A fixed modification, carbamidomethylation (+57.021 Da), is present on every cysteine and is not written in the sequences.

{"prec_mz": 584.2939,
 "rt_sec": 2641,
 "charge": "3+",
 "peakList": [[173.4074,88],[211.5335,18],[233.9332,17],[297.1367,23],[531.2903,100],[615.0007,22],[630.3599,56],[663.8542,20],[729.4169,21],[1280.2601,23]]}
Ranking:
1) EMLIAEGYDVVADLGR: 0.60
2) another sequence or form: 0.40
Precursor neutral mass: 1749.860 Da
Explained peaks:
- 531.2903: y(5)
- 630.3599: y(6)
- 729.4169: y(7)

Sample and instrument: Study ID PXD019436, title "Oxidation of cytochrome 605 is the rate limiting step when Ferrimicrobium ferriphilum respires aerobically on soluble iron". Species: Ferrimicrobium acidiphilum DSM 19497. Conditions of this sample: strain: DSM 19497; material: cells. Cleavage enzyme: trypsin. The instrument in this experiment was Orbitrap Fusion; ions were fragmented by HCD.